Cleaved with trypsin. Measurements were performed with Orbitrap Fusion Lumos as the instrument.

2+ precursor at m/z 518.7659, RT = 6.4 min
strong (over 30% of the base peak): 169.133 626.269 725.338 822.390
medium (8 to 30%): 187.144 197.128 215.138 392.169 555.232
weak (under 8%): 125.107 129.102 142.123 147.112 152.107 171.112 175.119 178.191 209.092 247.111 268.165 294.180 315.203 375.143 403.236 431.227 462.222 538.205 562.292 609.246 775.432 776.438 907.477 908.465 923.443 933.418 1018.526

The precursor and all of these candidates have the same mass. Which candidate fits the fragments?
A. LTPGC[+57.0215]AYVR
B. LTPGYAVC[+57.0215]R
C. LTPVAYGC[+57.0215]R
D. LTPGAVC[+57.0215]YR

The answer is C.

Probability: 0.99
Ions assigned:
- 171.11: int. VA
- 175.12: y1
- 187.14: a2
- 197.13: b2-H2O
- 215.14: b2
- 268.17: int. PVA
- 294.18: b3-H2O
- 375.14: y3-NH3
- 392.17: y3
- 431.23: int. PVAY
- 462.22: y8^2
- 538.21: y4-NH3
- 555.23: y4
- 609.25: y5-NH3
- 626.27: y5
- 725.34: y6
- 822.39: y7
- 923.44: y8